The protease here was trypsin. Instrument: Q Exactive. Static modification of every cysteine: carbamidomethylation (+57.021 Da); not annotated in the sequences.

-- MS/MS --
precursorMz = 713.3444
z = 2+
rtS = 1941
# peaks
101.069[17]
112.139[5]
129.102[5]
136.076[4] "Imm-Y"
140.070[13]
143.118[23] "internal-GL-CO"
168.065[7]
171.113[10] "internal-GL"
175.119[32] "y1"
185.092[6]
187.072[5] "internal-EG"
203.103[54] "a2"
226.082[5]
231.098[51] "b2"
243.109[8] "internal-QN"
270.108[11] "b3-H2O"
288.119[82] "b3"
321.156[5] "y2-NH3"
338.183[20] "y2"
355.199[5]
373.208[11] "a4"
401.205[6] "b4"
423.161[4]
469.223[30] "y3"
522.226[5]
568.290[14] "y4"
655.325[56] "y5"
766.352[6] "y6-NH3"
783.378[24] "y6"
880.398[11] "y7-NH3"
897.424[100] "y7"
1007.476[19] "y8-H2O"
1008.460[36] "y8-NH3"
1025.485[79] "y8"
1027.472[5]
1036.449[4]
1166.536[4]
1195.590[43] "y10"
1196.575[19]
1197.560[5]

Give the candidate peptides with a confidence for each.
* TEGLQNQSVMYR [99%]